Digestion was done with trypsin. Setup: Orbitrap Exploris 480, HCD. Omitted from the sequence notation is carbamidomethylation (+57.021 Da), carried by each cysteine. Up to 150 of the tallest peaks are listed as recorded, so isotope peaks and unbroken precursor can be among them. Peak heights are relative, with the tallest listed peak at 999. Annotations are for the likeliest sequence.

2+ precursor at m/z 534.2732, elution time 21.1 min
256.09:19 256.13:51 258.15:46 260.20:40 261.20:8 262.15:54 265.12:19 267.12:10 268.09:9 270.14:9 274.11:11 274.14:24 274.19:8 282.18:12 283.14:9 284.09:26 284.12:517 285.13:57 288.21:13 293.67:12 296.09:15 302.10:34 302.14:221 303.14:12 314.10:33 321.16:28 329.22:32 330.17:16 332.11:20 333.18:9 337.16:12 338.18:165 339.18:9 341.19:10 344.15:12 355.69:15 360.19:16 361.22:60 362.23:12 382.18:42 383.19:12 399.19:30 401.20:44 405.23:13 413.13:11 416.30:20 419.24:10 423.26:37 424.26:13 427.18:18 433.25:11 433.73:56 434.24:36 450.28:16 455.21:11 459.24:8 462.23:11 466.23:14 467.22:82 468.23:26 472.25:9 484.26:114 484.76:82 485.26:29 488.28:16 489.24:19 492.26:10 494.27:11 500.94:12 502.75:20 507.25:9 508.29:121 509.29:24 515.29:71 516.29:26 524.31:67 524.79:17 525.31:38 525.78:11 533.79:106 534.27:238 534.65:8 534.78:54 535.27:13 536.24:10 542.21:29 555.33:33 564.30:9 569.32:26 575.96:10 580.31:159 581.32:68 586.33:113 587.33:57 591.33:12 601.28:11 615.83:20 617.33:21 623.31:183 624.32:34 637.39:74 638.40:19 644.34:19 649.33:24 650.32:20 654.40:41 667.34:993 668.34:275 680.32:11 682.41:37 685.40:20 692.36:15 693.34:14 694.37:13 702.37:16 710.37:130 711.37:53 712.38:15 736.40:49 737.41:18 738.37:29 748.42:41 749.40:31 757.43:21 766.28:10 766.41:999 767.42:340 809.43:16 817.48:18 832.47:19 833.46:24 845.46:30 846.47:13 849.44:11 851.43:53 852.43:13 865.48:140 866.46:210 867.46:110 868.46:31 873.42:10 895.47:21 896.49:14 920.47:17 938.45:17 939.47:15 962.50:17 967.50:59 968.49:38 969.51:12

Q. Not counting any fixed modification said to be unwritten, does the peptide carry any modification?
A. No modification to report.

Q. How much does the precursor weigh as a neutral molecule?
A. With 1.00728 as the proton mass, (m/z − 1.00728) × 2 = 1066.532 Da.

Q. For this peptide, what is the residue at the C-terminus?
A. R (arginine).

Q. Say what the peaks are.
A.
m/z 274.14: a3
m/z 284.12: b3-H2O
m/z 285.13: b3-H2O 13C
m/z 302.14: b3
m/z 303.14: b3 13C
m/z 321.16: y2-NH3
m/z 330.17: int. SLE
m/z 338.18: y2
m/z 339.18: y2 13C
m/z 383.19: b4-H2O
m/z 401.20: b4
m/z 433.25: y7²⁺
m/z 467.22: y3
m/z 468.23: y3 13C
m/z 534.27: p²⁺
m/z 580.31: y4
m/z 649.33: y5-H2O
m/z 650.32: y5-NH3
m/z 667.34: y5
m/z 668.34: y5 13C
m/z 766.41: y6
m/z 767.42: y6 13C
m/z 865.48: y7

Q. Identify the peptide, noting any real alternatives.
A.
1. DSVVSLEYR	99%
Further peaks fit a co-eluting peptide: ESDLDFVSR, charge 2, m/z 534.25; its peaks: y2 262.15, b3 332.11, y3 361.22, y4 508.29, y5 623.31, y6 736.40, y7 851.43, y8 938.45